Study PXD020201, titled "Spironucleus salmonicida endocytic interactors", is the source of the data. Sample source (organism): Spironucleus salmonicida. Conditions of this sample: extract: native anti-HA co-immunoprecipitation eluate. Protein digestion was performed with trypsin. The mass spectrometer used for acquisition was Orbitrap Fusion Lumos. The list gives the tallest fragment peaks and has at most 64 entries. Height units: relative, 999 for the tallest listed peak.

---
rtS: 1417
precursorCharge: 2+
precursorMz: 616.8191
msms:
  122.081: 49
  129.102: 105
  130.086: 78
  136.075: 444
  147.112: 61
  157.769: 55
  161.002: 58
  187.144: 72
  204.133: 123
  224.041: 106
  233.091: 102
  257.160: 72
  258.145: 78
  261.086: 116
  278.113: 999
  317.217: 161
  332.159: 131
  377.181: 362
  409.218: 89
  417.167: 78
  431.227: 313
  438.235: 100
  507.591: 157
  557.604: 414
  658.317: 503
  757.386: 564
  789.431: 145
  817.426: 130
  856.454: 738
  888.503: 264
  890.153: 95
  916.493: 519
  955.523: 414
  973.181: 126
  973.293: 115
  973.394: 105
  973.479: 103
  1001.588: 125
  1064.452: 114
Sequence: YNVVVGYYQK
Reliability: 99%
Other contenders: none in contention
Elemental formula: C59H85N13O16 | Share of listed intensity explained: 55% | Bonds covered: 6 of 9 | Protein: Uncharacterized protein (SS50377_13405, V6LSC4) | Protein positions: 1481-1490 | Neutral mass: 1231.624 Da | Order not shown by the fragments: Y1-N2, G6-Y7, Y8-Q9
Explained peaks:
y1-H2O	129.102
y1-NH3	130.086
imm Y	136.075
y1	147.112
y2-H2O	257.160
y2-NH3	258.145
b2-NH3	261.086
b2	278.113
b3	377.181
y3	438.235
y5	658.317
y6	757.386
y7	856.454
y8	955.523